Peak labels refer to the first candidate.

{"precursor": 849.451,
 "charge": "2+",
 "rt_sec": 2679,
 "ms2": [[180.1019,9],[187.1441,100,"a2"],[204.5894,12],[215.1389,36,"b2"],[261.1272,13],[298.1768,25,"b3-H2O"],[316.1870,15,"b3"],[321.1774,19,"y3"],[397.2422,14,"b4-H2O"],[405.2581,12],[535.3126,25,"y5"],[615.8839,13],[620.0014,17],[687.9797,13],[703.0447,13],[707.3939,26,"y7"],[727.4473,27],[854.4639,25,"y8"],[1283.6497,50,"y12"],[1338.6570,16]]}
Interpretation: TITVSNDLFTATLSSK [90%]
Modifications: none | Molecular formula: C74H124N18O27 | Share of listed intensity explained: 70% | Bond coverage: 7 of 15 | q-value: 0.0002 | Source protein: Membrane protein insertase YidC (yidC, Q8KGG2) | Neutral mass: 1696.887 Da

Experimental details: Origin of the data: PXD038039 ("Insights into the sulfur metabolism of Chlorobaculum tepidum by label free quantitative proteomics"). Sampled organism(s): Chlorobaculum tepidum TLS. Sample details: material: extracellular sulfur globules; time: 40 hours post incubation. Proteins were digested with trypsin. Method used for fragmentation: HCD.